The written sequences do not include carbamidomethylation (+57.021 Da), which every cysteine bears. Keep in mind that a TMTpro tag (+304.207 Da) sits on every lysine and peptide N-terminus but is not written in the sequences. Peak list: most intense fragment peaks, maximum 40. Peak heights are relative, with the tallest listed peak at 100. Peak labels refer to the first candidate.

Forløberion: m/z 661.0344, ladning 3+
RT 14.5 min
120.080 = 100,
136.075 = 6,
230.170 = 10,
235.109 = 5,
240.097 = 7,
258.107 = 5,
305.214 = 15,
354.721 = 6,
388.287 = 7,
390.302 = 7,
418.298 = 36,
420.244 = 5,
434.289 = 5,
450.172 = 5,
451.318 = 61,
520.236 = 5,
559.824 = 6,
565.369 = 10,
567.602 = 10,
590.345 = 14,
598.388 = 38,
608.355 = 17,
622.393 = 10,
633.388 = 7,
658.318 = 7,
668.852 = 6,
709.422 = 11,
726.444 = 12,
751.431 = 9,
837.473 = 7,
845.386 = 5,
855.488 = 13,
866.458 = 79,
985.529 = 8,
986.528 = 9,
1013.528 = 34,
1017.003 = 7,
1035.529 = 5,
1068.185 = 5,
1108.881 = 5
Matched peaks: 451.318 y1, 598.388 y2, 726.444 y3, 855.488 y4, 418.298 b1, 565.369 b2, 622.393 b3, 751.431 b4, 866.458 b5, 1013.528 b6, 434.289 y1-NH3, 709.422 y3-NH3, 837.473 y4-H2O, 390.302 a1, 985.529 a6, 240.097 int. EQ-H2O, 258.107 int. EQ, 120.080 Imm-F, 305.214 tag ion, 986.528 a6 isotope
Candidates, best first:
* IFGEDFIEQFK: very high
PTMs: only the fixed ones
Elemental formula: C82[13C]14H143N15[15N]4O25
Precursor error: -2.0 ppm
Backbone bonds with an ion: 10 of 10
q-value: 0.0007
Measured neutral mass: 1980.081 Da
Residues the ladder does not order: none

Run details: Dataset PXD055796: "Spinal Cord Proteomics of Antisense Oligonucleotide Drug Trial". The specimen is from Homo sapiens. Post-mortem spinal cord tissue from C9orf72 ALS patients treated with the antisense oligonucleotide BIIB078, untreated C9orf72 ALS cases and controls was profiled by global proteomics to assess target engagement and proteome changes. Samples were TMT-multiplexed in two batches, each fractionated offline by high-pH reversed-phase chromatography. Sample details: run type: fraction series; material: spinal cord tissue; extract: high-pH reversed-phase peptide fraction; fraction: 06. The protein sample was treated with trypsin for digestion. Precursors were fragmented using HCD; instrument: Orbitrap Astral.